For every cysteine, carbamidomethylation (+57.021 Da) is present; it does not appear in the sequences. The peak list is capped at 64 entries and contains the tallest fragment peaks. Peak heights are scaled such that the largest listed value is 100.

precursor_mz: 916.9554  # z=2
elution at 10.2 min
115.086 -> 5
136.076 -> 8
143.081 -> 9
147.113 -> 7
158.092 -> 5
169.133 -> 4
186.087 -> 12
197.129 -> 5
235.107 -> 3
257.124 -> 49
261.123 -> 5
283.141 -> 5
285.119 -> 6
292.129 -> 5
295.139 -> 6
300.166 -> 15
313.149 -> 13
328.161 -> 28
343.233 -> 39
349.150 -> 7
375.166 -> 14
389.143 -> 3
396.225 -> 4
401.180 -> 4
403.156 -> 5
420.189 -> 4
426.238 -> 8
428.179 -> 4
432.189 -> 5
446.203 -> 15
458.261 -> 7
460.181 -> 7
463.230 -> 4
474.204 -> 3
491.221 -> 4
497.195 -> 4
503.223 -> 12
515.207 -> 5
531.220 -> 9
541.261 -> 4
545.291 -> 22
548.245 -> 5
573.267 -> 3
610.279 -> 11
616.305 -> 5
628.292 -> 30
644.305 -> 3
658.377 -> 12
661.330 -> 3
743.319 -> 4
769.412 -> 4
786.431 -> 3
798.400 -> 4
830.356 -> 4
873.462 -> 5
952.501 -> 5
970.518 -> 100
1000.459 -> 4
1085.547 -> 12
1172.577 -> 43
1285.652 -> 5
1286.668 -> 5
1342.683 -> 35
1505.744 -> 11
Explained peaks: 147.113 y1 +K | 343.233 y3 +PV | 458.261 y4 +D | 545.291 y5 +S | 658.377 y6 +I | 786.431 y7 +Q | 873.462 y8 +S | 970.518 y9 +P | 1085.547 y10 +D | 1172.577 y11 +S | 1285.652 y12 +I | 1342.683 y13 +G | 1505.744 y14 +Y | 143.081 b2 +AA | 257.124 b3 +N | 328.161 b4 +A | 491.221 b5 +Y | 548.245 b6 +G | 661.330 b7 +I | 769.412 y7-NH3 | 952.501 y9-H2O | 531.220 b6-NH3 | 644.305 b7-NH3 | 115.086 a2 | 300.166 a4 | 463.230 a5 | 158.092 int. AN-CO | 169.133 int. PV-CO | 186.087 int. AN | 197.129 int. PV | 235.107 int. AY | 292.129 int. AYG | 295.139 int. PSQ-H2O | 313.149 int. PSQ | 349.150 int. NAY | 420.189 int. ANAY | 428.179 int. DPSQ | 628.292 int. PSQISD | 136.076 Y immonium
First choice: AANAYGISDPSQISDPVK (confidence 0.99)
PTMs: none
Chemical formula: C79H125N21O29
Calculated monoisotopic mass: 1831.8952 Da
Error: +0.6 ppm
Intensity explained: 79%
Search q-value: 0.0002
Neutral mass: 1831.896 Da

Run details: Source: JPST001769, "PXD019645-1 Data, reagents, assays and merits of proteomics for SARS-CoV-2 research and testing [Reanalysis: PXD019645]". Peptides were produced with trypsin as the protease. Instrument of acquisition: Orbitrap Fusion Lumos.